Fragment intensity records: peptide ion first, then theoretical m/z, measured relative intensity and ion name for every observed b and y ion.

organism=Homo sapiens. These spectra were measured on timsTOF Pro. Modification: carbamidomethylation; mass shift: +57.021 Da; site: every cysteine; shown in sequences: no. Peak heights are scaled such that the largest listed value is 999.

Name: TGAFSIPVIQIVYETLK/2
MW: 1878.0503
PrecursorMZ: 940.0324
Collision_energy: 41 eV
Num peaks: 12
377.1819 370 b4
464.2140 135 b5
490.2871 306 y4
577.2980 999 b6
653.3505 417 y5
752.4189 135 y6
993.5615 123 y8
1106.6456 170 y9
1226.7144 294 b12
1302.7667 500 y11
1415.8508 135 y12
1502.8828 241 y13

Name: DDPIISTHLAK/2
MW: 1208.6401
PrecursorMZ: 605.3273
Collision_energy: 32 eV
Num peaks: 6
328.1139 338 b3
441.1980 999 b4
569.3406 476 y5
656.3726 768 y6
769.4567 138 y7
882.5407 784 y8

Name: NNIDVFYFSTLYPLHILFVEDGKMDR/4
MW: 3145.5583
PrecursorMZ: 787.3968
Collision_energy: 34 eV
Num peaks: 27
229.0931 198 b2
342.1772 999 b3
421.1864 198 y3
457.2041 489 b4
475.2240 552 y8^2+
556.2725 250 b5
606.3028 531 y5
661.8423 354 y11^2+
703.3409 406 b6
721.3298 270 y6
730.3718 427 y12^2+
835.4402 780 y14^2+
850.3723 239 y7
916.9718 489 y15^2+
949.4407 354 y8
973.5139 354 y16^2+
1013.4727 884 b8
1024.0377 500 y17^2+
1067.5537 572 y18^2+
1096.5092 333 y9
1141.0879 437 y19^2+
1209.5933 343 y10
1222.6196 375 y20^2+
1296.1538 208 y21^2+
1322.6772 94 y11
1403.2014 427 y23^2+
1459.7435 552 y24^2+

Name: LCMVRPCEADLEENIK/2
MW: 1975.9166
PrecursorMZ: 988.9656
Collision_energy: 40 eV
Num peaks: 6
374.2398 999 y3
503.2824 845 y4
745.4091 115 y6
1232.5221 173 b10
1474.6487 375 b12
1603.6913 346 b13

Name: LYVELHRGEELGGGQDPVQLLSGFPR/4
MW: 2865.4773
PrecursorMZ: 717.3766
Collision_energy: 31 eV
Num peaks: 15
476.2616 812 y4
563.2936 453 y5
670.3539 578 b11^2+
676.3777 827 y6
727.3754 297 b13^2+
789.4617 359 y7
819.9153 702 b15^2+
877.4288 999 b16^2+
917.5203 140 y8
925.9552 687 b17^2+
1039.5187 780 b19^2+
1096.0608 609 b20^2+
1097.5739 890 b9
1113.6415 140 y10
1339.7004 328 b11

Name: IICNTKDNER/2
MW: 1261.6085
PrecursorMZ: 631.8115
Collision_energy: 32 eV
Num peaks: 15
227.1754 453 b2
304.1616 343 y2
387.2061 289 b3
418.2045 359 y3
501.2490 70 b4
533.2314 476 y4
602.2966 156 b5
661.3264 578 y5
730.3916 351 b6
762.3741 617 y6
845.4186 78 b7
876.4170 476 y7
1036.4476 999 y8
1088.5040 86 b9
1149.5317 312 y9

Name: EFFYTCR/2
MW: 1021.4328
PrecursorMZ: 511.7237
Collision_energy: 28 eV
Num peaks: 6
277.1183 167 b2
335.1496 215 y2
436.1973 424 y3
599.2606 999 y4
746.3290 302 y5
893.3975 106 y6

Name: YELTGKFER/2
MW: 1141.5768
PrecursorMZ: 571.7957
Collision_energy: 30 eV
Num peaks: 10
293.1132 184 b2
406.1973 485 b3
451.2299 204 y3
579.3250 107 y4
636.3464 766 y5
737.3940 737 y6
839.4298 97 b7
850.4781 999 y7
968.4724 291 b8
979.5208 194 y8